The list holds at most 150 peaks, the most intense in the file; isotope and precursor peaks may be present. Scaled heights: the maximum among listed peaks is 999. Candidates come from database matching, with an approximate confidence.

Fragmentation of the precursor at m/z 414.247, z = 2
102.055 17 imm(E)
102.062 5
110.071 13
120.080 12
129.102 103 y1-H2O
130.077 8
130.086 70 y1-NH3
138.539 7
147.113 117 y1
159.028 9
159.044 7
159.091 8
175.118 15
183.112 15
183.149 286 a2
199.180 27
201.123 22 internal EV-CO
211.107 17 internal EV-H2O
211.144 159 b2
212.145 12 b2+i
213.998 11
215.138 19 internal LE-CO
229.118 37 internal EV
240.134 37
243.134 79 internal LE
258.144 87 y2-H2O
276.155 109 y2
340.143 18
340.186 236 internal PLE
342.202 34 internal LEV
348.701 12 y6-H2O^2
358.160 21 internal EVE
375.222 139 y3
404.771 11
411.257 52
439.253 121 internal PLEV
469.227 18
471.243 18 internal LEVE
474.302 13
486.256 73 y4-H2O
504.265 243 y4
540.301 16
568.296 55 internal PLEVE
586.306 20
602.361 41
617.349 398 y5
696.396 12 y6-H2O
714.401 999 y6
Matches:
1) LPLEVEK (confidence 99%)
PTMs: none; Calculated monoisotopic mass: 826.4800 Da; Intensity explained: 91%; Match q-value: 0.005; Neutral mass: 826.479 Da; Residues whose order the peaks leave open: none

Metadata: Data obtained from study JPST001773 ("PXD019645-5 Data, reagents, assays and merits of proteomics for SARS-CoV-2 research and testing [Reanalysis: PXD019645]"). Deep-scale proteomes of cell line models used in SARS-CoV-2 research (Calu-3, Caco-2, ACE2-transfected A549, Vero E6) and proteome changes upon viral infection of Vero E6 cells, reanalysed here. The peptides result from digestion with trypsin. The instrument used was Orbitrap Fusion Lumos.